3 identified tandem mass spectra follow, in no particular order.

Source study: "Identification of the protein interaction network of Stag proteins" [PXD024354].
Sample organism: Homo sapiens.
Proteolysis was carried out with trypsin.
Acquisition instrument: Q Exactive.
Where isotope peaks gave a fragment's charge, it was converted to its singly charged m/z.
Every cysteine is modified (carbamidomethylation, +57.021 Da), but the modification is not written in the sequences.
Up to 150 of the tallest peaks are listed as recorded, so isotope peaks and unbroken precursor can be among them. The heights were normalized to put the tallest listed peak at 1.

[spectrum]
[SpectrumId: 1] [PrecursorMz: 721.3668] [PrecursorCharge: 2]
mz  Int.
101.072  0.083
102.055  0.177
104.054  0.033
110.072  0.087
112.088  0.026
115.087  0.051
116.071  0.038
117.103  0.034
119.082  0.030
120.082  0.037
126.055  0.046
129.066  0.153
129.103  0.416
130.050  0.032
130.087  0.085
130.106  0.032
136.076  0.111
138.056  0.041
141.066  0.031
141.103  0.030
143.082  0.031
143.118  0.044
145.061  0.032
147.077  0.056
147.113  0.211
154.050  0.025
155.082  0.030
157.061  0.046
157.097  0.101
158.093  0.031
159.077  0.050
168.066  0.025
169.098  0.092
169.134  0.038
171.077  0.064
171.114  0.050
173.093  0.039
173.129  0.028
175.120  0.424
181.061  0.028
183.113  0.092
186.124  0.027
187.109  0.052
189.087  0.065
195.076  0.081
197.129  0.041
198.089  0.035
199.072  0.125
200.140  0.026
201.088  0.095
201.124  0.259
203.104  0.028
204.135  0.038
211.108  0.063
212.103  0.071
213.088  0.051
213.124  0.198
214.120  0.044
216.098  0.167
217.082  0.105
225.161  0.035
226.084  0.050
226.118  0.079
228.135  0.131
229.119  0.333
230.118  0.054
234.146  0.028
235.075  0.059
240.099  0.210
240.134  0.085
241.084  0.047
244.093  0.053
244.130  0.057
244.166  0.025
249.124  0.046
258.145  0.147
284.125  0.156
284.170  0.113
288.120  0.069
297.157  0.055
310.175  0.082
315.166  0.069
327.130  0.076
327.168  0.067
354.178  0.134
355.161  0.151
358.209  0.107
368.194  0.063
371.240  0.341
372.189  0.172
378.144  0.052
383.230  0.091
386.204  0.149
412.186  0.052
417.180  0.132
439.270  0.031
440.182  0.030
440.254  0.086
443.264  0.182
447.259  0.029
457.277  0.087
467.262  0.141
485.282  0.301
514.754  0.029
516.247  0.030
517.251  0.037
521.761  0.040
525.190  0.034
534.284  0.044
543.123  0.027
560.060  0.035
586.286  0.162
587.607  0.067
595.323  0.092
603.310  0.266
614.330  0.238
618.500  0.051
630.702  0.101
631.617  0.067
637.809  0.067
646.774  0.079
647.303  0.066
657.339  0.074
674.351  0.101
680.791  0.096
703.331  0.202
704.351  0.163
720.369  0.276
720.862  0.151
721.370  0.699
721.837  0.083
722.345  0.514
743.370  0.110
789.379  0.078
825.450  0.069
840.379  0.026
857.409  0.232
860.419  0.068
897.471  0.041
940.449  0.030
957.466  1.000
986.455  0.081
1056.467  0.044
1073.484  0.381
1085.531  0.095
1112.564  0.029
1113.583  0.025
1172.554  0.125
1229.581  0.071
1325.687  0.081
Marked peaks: 102.055 -> a1+ | 112.088 -> imm(R-NH3) | 158.093 -> y1-NH3+ | 175.120 -> y1+ | 240.134 -> b2-H2O+ | 258.145 -> b2+ | 372.189 -> b6++ | 485.282 -> b4+ | 614.330 -> b5+ | 721.370 -> prec++ | 743.370 -> b6+ | 1056.467 -> b9-NH3+
ID: EKAREESWGPPR
Conf.: fairly confident, 90%
Modifications: none
Formula: C62H96N20O20
Monoisotopic mass: 1440.7110 Da
Share of listed intensity explained: 16%
Protein match: Eukaryotic translation initiation factor 3 subunit A (EIF3A, Q14152)
Organism: Homo sapiens

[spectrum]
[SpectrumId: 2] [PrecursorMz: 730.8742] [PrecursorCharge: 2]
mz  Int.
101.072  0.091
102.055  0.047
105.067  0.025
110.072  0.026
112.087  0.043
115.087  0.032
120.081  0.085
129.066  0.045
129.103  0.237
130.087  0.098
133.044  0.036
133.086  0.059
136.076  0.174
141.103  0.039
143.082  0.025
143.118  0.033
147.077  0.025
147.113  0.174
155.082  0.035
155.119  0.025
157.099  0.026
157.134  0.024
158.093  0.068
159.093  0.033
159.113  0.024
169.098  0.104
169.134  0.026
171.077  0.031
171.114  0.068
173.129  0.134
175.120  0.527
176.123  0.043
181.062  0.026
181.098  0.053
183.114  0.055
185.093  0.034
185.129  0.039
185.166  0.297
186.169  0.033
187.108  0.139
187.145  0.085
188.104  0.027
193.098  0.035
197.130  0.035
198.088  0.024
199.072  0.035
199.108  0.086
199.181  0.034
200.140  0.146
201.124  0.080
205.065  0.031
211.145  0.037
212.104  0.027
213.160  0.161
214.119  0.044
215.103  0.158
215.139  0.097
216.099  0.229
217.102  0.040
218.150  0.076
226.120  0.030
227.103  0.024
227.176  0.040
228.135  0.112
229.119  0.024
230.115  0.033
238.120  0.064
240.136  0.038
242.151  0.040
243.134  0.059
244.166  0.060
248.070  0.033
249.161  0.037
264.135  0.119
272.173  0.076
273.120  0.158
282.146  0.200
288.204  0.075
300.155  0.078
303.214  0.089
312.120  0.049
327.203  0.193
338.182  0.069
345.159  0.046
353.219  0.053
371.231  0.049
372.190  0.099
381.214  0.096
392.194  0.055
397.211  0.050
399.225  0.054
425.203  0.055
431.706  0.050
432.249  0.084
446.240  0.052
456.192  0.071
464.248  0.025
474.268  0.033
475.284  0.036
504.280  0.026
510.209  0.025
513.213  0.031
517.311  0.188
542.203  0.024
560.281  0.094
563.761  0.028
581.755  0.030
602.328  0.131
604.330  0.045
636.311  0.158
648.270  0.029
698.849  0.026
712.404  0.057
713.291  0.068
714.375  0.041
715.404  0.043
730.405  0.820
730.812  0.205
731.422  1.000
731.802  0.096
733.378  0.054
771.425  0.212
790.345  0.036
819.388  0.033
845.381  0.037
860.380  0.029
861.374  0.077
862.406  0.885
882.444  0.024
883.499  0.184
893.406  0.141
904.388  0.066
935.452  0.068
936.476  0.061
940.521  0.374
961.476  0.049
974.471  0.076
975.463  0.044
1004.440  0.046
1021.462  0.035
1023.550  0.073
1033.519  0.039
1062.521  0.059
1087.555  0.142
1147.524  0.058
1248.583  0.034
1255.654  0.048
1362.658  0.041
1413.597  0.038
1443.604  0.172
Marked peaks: 101.072 -> imm(Q) | 102.055 -> imm(E) | 129.103 -> y1-H2O+ | 130.087 -> y1-NH3+ | 133.044 -> imm(C(cam)) | 147.113 -> y1+ | 185.166 -> a2+ | 186.169 -> a2+ isotope | 200.140 -> y2-H2O+ | 201.124 -> y2-NH3+ | 213.160 -> b2+ | 218.150 -> y2+ | 327.203 -> b3+ | 475.284 -> y5+ | 604.330 -> y6+ | 733.378 -> y7+ | 893.406 -> y8+ | 1004.440 -> y9-NH3+ | 1021.462 -> y9+ | 1248.583 -> y11+
ID: LVNLQCEETGVAK
Conf.: fairly confident, 90%
Modifications: only the fixed ones
Formula: C61H105N17O22S
Monoisotopic mass: 1459.7341 Da
Share of listed intensity explained: 15%
Protein match: Protocadherin Fat 1 (FAT1, Q14517)
Organism: Homo sapiens

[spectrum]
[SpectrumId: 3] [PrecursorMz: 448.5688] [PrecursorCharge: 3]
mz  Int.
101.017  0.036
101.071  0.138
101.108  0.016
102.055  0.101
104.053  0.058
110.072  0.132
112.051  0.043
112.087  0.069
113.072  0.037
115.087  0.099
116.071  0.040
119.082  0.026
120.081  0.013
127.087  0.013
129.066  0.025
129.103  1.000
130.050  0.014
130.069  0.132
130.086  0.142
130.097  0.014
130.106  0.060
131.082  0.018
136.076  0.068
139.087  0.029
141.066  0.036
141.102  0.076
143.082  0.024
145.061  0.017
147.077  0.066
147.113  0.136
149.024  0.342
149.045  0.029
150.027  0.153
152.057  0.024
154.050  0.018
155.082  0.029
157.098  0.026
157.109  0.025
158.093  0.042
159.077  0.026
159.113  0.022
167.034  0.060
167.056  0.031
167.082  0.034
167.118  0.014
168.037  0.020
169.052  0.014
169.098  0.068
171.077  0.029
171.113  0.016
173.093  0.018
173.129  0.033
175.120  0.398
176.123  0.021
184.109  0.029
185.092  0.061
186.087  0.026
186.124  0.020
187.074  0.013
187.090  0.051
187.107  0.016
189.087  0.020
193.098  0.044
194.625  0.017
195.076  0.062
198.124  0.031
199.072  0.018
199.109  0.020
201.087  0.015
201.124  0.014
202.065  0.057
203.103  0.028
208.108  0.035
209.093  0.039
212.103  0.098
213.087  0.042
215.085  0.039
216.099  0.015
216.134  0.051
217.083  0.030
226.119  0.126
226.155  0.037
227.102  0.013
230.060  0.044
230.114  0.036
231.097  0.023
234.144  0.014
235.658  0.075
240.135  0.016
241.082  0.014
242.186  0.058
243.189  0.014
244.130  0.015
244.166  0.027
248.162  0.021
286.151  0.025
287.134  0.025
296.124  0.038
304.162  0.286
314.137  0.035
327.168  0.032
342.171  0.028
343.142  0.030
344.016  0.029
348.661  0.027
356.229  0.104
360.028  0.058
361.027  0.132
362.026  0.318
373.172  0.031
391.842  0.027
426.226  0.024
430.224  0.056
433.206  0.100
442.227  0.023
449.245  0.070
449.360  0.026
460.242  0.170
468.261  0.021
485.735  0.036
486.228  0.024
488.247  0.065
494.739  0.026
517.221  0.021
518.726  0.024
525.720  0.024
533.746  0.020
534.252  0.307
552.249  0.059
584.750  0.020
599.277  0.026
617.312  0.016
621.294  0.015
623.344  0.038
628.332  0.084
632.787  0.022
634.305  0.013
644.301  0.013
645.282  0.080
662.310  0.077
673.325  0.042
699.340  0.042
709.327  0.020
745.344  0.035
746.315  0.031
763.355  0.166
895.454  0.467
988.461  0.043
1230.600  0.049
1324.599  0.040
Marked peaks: 101.071 -> imm(Q) | 101.108 -> imm(K) | 102.055 -> imm(E) | 112.087 -> imm(R-NH3) | 157.109 -> y1-H2O+ | 158.093 -> y1-NH3+ | 175.120 -> y1+ | 176.123 -> y1+ isotope | 242.186 -> b2+ | 243.189 -> b2+ isotope | 286.151 -> y2-H2O+ | 287.134 -> y2-NH3+ | 304.162 -> y2+ | 327.168 -> int(PQT) | 356.229 -> b3+ | 373.172 -> y6-H2O++ | 433.206 -> y3+ | 485.735 -> y8-H2O++ | 486.228 -> y8-NH3++ | 494.739 -> y8++ | 517.221 -> y4-NH3+ | 534.252 -> y4+ | 644.301 -> y5-H2O+ | 645.282 -> y5-NH3+ | 662.310 -> y5+ | 745.344 -> y6-H2O+ | 763.355 -> y6+ | 988.461 -> y8+ | 1230.600 -> y10+
ID: LKNPQTQTEER
Conf.: confident, 99%
Modifications: none
Formula: C55H94N18O21
Monoisotopic mass: 1342.6841 Da
Share of listed intensity explained: 26%
Protein match: E3 ubiquitin-protein ligase RNF213 (RNF213, Q63HN8)
Organism: Homo sapiens